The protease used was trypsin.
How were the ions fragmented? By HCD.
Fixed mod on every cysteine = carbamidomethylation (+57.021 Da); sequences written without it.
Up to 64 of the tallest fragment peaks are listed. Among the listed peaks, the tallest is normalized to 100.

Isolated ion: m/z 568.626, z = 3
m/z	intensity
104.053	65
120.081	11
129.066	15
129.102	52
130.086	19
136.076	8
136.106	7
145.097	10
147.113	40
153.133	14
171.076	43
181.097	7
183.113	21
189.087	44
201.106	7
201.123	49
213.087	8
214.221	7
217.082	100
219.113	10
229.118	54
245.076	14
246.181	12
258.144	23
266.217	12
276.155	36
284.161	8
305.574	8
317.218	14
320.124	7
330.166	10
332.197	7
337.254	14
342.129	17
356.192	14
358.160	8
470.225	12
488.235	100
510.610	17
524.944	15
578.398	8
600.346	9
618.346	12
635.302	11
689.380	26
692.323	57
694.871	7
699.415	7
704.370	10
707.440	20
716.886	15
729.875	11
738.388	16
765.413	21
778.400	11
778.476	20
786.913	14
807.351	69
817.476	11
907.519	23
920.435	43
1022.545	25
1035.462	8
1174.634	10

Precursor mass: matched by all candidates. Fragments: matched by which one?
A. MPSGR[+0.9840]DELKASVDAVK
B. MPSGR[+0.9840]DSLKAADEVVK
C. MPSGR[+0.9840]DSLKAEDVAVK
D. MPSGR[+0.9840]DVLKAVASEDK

Selected: A, MPSGR[+0.9840]DELKASVDAVK.

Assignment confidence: 0.90
Identified fragments:
104.053 M immonium
129.102 y1-H2O
147.113 y1
689.380 y7
258.144 ASV internal
130.086 y1-NH3
738.388 y14^2+
524.944 y15^3+
317.218 y3
786.913 y15^2+
246.181 y2
618.346 y6
817.476 y8
778.400 y15-NH3^2+
1174.634 y11
358.160 DEL internal
201.106 a2
694.871 y13^2+